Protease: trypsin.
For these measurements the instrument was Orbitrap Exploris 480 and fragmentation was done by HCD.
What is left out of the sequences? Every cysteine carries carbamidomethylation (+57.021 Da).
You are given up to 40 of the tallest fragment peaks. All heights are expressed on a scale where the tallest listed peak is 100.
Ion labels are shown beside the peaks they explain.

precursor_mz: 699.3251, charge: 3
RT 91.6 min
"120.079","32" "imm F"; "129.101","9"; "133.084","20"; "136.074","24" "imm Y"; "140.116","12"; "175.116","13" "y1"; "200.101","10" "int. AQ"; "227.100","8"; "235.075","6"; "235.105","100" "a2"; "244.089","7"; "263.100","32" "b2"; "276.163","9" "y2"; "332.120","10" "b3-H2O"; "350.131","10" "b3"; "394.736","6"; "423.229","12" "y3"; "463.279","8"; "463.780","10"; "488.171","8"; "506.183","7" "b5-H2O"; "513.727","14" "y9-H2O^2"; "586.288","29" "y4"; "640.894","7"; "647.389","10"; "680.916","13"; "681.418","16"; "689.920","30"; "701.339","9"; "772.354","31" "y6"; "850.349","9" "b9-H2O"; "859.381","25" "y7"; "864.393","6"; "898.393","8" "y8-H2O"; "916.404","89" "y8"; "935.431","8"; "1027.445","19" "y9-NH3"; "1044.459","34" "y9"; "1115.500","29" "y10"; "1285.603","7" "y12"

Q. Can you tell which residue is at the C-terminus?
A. R (arginine).

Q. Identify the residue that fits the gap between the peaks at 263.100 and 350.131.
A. The gap amounts to 87.031; the matching residue is serine (S) at residue mass 87.032.

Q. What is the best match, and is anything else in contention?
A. DFSSSVTSGLAQGSGEYFTR
Certainty: 0.99
Other candidates: nothing close

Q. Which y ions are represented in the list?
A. y1, y2, y3, y4, y6, y7, y8, y9, y10 and y12.

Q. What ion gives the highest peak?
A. Identity of m/z 235.105: a2 - the first 2 residues (DF), charge 1+, minus CO.